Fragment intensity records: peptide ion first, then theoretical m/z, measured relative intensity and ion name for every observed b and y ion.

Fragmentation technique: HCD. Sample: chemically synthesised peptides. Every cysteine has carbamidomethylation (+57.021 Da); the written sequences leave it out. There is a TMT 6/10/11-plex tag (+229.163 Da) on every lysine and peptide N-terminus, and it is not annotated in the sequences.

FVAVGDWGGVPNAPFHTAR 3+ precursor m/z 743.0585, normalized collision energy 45
175.1190 22 y1
242.6350 3 y4(2+)
246.1561 7 y2
316.1692 2 y5(2+)
347.2037 11 y3
364.6956 3 y6(2+)
377.2386 66 b1
476.3070 67 b2
484.2627 14 y4
547.3442 100 b3
631.3311 9 y5
646.4125 32 b4
703.4340 12 b5
728.3839 29 y6
799.4210 10 y7
818.4610 67 b6
913.4639 9 y8
1004.5403 2 b7
1010.5167 26 y9
1061.5618 6 b8
1118.5833 5 b9
1223.6279 1 y12

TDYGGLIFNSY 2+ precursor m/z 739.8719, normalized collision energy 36
182.0812 8 y1
269.1132 8 y2
331.2179 2 b1
383.1561 1 y3
446.2448 14 b2
609.3082 6 b3
666.3297 6 b4
723.3511 61 b5
836.4351 100 b6
949.5192 39 b7
1096.5876 5 b8
1210.6306 3 b9

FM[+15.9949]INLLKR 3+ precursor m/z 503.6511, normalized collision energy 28
175.1190 100 y1
266.6920 7 y2(2+)
323.2341 10 y3(2+)
377.2386 29 b1
379.7761 12 y4(2+)
436.7976 10 y5(2+)
493.3396 29 y6(2+)
524.2740 44 b2
532.3768 5 y2
566.8573 12 y7(2+)
637.3581 17 b3
667.9172 80 b7(2+)
751.4010 37 b4
758.5450 2 y4
864.4851 20 b5
872.5879 5 y5
977.5692 2 b6
1132.7074 10 y7

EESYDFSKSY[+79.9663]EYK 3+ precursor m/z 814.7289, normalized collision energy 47
359.2128 100 b1
376.2757 72 y1
488.2554 75 b2
539.3391 49 y2
575.2874 51 b3
668.3817 16 y3
678.3542 4 y6(2+)
738.3508 12 b4
766.3877 3 b9(2+)
795.4045 3 y8(2+)
853.3777 95 b5
998.4434 8 y5
1000.4461 13 b6
1087.4781 12 b7

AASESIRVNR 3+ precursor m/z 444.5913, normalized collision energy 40
145.0846 6 y2(2+)
175.1190 100 y1
194.6188 1 y3(2+)
272.6693 6 y4(2+)
289.1619 26 y2
301.2073 36 b1
329.2114 11 y5(2+)
372.2444 51 b2
372.7274 72 y6(2+)
388.2303 50 y3
437.2487 3 y7(2+)
459.2765 57 b3
472.7718 25 b7(2+)
480.7647 7 y8(2+)
516.2833 19 y9(2+)
522.3060 3 b8(2+)
544.3314 3 y4
579.3275 20 b9(2+)
588.3190 98 b4
675.3511 27 b5
744.4475 1 y6
788.4351 3 b6

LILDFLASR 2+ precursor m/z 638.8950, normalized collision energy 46
175.1190 47 y1
262.1510 8 y2
333.1881 7 y3
343.2543 53 b1
446.2722 7 y4
456.3383 32 b2
569.4224 13 b3
593.3406 62 y5
684.4493 100 b4
708.3675 5 y6
821.4516 6 y7
831.5178 20 b5
934.5356 8 y8
944.6018 3 b6

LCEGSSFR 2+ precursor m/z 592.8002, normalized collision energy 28
175.1190 100 y1
322.1874 13 y2
343.2543 60 b1
409.2194 8 y3
503.2849 16 b2
553.2729 85 y5
632.3275 66 b3
682.3155 9 y6
689.3490 14 b4
776.3810 30 b5
842.3461 48 y7
863.4130 55 b6
1010.4814 34 b7

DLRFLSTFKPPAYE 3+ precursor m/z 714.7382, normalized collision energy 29
148.0604 6 y1
307.6948 12 b3(2+)
311.1237 12 y2
345.1971 36 b1
381.2290 6 b4(2+)
437.7710 5 b5(2+)
479.2137 6 y4
481.2870 4 b6(2+)
531.8109 11 b7(2+)
576.2664 100 y5
605.3451 7 b8(2+)
691.3819 4 y10(2+)
783.9741 98 b9(2+)
899.5087 48 y13(2+)
916.5453 12 b12(2+)
933.5243 7 y6
1181.6404 3 y8

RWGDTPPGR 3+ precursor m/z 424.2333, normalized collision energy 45
165.1002 3 y3(2+)
175.1190 96 y1
193.6393 14 b1(2+)
213.6266 6 y4(2+)
232.1404 12 y2
315.1897 11 b3(2+)
329.1932 62 y3
372.7032 100 b4(2+)
386.2713 11 b1
423.2270 12 b5(2+)
426.2459 40 y4
527.2936 16 y5
629.3721 6 b3
699.3420 4 y7
744.3990 8 b4
885.4213 2 y8

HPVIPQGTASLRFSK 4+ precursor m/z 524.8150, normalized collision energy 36
232.6446 3 b2(2+)
282.1788 12 b3(2+)
338.7208 3 b4(2+)
367.2291 36 b1
376.2757 2 y1
440.2843 1 y5(2+)
463.3078 2 y2
464.2819 5 b2
474.2752 9 y11(3+)
483.8003 2 y6(2+)
519.3189 3 y7(2+)
563.3503 33 b3
569.8427 4 y8(2+)
598.3535 41 y9(2+)
610.3762 5 y3
662.3828 33 y10(2+)
676.4344 13 b4
710.9091 100 y11(2+)
767.4512 5 y12(2+)
1195.6996 2 y9

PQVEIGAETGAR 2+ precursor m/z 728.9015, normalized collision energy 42
175.1190 100 y1
246.1561 7 y2
303.1775 14 y3
327.2230 2 b1
404.2252 66 y4
455.2816 70 b2
533.2678 7 y5
554.3500 31 b3
604.3049 5 y6
661.3264 23 y7
683.3926 81 b4
774.4105 45 y8
796.4766 20 b5
853.4981 39 b6
903.4531 19 y9
924.5352 19 b7
1002.5214 13 y10
1053.5778 7 b8
1130.5801 6 y11
1154.6255 3 b9

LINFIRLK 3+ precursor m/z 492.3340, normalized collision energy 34
245.1835 2 y2(2+)
323.2341 8 y3(2+)
343.2543 38 b1
376.2757 91 y1
379.7761 9 y4(2+)
453.3103 26 y5(2+)
456.3383 32 b2
489.3598 98 y2
493.8211 43 b6(2+)
510.3318 13 y6(2+)
550.3631 6 b7(2+)
566.8738 43 y7(2+)
570.3813 100 b3
645.4609 4 y3
717.4497 83 b4
830.5338 12 b5
986.6348 2 b6
1019.6563 5 y6